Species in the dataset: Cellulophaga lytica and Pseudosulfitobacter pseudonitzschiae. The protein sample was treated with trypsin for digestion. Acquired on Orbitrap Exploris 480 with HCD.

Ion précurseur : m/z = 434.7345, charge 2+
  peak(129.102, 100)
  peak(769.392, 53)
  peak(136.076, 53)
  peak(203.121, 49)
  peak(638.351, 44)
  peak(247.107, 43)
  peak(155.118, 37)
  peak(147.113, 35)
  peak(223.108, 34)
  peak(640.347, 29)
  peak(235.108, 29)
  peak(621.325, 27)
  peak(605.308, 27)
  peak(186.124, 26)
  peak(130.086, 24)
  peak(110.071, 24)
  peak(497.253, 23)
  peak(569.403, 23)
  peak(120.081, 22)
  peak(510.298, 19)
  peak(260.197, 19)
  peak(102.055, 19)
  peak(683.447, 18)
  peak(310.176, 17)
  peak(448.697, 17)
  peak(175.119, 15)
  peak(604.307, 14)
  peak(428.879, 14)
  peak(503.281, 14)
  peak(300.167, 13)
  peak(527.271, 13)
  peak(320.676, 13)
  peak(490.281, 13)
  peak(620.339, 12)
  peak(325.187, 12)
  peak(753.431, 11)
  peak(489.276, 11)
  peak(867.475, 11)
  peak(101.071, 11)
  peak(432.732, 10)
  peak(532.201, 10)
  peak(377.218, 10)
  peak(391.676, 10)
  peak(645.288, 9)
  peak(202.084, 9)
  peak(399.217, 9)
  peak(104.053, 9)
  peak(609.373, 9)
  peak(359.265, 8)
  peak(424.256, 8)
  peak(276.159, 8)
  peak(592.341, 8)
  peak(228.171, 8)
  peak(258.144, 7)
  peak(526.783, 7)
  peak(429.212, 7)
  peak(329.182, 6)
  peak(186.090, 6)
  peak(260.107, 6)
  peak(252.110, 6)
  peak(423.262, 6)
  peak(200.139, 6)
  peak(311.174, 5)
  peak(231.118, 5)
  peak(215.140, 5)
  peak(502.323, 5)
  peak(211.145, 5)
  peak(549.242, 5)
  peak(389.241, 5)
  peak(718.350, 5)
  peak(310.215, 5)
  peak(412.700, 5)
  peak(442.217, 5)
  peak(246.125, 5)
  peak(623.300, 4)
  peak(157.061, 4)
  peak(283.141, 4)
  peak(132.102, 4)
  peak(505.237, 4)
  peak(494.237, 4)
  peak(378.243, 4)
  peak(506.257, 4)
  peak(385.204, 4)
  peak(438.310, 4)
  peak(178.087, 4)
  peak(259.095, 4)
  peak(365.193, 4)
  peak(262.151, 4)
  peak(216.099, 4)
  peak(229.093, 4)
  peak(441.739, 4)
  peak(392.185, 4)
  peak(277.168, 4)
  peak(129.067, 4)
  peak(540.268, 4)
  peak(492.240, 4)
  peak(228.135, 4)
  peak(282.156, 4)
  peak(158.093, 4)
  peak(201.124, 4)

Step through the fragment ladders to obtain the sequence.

The precursor's neutral mass is 867.454 Da, given m/z 434.7345 and charge 2+.

We read the y series from the C-terminus, starting from water plus a proton (19.018):
y1 147.113: +128.095 = K
y2 310.176: +163.063 = Y
y3 423.262: +113.086 = L/I
y4 510.298: +87.036 = S
y5 638.351: +128.053 = Q
y6 769.392: +131.041 = M
Final y -> MH+: 99.07 = V

The peptide VMQSLYK is the match, with a theoretical mass of 867.452 Da. The mass differences alone cannot distinguish L from I.

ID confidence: high
Ions assigned:
* 101.071 = Imm-Q
* 104.053 = Imm-M
* 129.102 = y1-H2O
* 130.086 = y1-NH3
* 136.076 = Imm-Y
* 147.113 = y1
* 203.121 = a2
* 231.118 = b2
* 310.176 = y2
* 311.174 = QSL-H2O internal
* 329.182 = QSL internal
* 385.204 = y6(2+)
* 423.262 = y3
* 510.298 = y4
* 620.339 = y5-H2O
* 621.325 = y5-NH3
* 638.351 = y5
* 769.392 = y6
Probable second peptide in the scan: QYEELHNLEK (3+, m/z 434.88): y2 276.159, y3 389.241, y4 503.281, y5 640.347, y6 753.431